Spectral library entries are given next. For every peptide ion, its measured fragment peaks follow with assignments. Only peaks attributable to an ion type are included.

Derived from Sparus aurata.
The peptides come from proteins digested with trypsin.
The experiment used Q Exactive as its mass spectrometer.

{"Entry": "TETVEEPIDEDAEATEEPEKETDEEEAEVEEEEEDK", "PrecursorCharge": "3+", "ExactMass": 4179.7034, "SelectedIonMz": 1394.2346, "mass": [312.155,314.133,326.169,330.165,332.143,373.170,403.218,413.201,431.213,455.212,459.207,520.223,542.242,560.254,570.239,649.265,671.285,689.297,778.309,907.346,1006.418,1135.457,1146.968,1206.495,1207.498,1326.540,1335.539,1362.051,1388.563,1462.086,1464.578,1519.606,1575.616,1593.625,1641.640,1737.690,1746.706,1802.212,1809.695,1811.223,1811.726,1866.749,2292.923], "intensity": [82,499,114,158,358,87,77,395,117,100,144,136,254,122,163,146,239,169,140,266,129,113,167,97,115,79,146,92,81,114,75,117,75,198,152,138,1000,140,109,115,306,103,131], "assignment": ["int. ETV-H2O","b3-H2O","int. PID","int. ETV","b3","y3-H2O","a4","b4-H2O","b4","int. VEEP","int. ETVE","y4","b5-H2O","b5","int. PIDED","y5","b6-H2O","b6","y6","y7","y8","y9","y19²⁺","y10","y10 13C","y22²⁺","y11","y23²⁺","precursor-NH3³⁺","y25²⁺","y12","y26²⁺","y13-H2O","y13","y28²⁺","y30-H2O²⁺","y30²⁺","y31-H2O²⁺","y15","y31²⁺","y31²⁺ 13C","y32-H2O²⁺","y19"]}
Match confidence: highly likely